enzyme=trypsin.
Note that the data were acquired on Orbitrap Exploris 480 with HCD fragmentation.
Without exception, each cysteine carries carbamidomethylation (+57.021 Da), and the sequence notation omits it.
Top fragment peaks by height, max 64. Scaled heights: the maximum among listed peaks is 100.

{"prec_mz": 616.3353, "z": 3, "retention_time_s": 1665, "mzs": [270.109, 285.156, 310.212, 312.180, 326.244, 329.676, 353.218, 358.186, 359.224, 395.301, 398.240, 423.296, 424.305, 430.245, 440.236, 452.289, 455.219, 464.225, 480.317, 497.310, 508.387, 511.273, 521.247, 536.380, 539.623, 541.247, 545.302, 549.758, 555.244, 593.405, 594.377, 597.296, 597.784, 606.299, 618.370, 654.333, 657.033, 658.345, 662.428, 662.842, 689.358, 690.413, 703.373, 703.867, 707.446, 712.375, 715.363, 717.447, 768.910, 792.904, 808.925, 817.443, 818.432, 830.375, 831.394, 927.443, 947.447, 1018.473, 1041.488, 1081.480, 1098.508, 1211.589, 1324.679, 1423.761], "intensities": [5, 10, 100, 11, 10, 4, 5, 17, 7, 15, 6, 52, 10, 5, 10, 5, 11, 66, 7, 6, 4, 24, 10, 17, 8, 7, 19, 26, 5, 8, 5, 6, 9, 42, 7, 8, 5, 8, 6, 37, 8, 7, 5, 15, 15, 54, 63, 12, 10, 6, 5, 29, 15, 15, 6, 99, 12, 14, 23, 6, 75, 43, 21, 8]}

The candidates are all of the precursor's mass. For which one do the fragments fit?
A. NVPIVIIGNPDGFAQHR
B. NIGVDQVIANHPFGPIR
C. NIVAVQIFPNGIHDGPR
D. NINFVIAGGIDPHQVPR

NVPIVIIGNPDGFAQHR, candidate A. Count of matched b and y ions: 20 for A, 2 for B, 2 for C and 0 for D.

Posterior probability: 99%
Peak assignments:
mz,ion
270.109,internal PDG
285.156,internal IGN
310.212,internal VPI
312.180,y2
326.244,internal IVI
329.676,y5²⁺
358.186,y6²⁺
398.240,internal IIGN
423.296,internal PIVI
440.236,y3
455.219,y8-H2O²⁺
464.225,y8²⁺
511.273,y4
521.247,y9²⁺
536.380,internal PIVII
541.247,y10-NH3²⁺
545.302,y15³⁺
549.758,y10²⁺
593.405,internal PIVIIG
597.296,y11-H2O²⁺
597.784,y11-NH3²⁺
606.299,y11²⁺
654.333,y12-NH3²⁺
658.345,y5
662.842,y12²⁺
703.373,y13-H2O²⁺
703.867,y13-NH3²⁺
712.375,y13²⁺
715.363,y6
768.910,y14²⁺
808.925,y15-NH3²⁺
817.443,y15²⁺
927.443,y8
1041.488,y9
1081.480,y10-NH3
1098.508,y10
1211.589,y11
1324.679,y12
Further peaks fit a co-eluting peptide: KHPGVVVIAEESTAWPK [z=3] - y3 430.245, b6 618.370, y6 689.358, y8 947.447